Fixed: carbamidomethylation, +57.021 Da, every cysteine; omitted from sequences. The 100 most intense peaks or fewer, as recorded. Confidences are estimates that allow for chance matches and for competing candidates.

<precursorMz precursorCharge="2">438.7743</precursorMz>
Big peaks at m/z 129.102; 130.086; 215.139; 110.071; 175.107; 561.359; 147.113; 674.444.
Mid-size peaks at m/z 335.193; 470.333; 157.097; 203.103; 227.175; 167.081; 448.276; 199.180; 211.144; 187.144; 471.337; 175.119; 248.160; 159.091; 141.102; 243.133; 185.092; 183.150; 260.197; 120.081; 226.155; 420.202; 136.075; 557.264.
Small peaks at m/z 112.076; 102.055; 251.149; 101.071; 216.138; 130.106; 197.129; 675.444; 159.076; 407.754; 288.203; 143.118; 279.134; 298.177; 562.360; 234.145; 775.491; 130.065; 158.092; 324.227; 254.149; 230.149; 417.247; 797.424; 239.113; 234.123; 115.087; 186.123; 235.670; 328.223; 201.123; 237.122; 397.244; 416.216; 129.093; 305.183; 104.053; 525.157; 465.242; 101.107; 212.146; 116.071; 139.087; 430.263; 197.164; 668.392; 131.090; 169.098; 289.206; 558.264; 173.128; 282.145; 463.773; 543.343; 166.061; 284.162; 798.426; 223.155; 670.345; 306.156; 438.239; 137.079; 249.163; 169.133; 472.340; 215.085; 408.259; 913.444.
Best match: TTILLSTK
Chance of being right: 0.99
Molecular formula: C39H73N9O13
Explained intensity: 41%
Backbone bonds with an ion: 7 of 7
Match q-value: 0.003
Organism: Salmo salar
Precursor neutral mass: 875.534 Da
Stretches of unproven order: none
Peak assignments:
ion	m/z
K immonium	101.107
y1-H2O	129.102
y1-NH3	130.086
y1-H2O isotope	130.106
y1-NH3 isotope	131.090
y1	147.113
a2	175.107
b2-H2O	185.092
b2	203.103
y2-H2O	230.149
y2	248.160
y2 isotope	249.163
b3-H2O	298.177
int(TIL)	328.223
y3	335.193
precursor-NH3++	430.263
y4	448.276
y5	561.359
y5 isotope	562.360
y6	674.444
y6 isotope	675.444
y7	775.491

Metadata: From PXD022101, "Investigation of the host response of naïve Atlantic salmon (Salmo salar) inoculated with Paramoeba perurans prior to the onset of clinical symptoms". The sample was taken from Salmo salar. Sample conditions: material: blood serum. Enzymatic digestion was performed using trypsin. For these measurements the instrument was Q Exactive and fragmentation was done by HCD.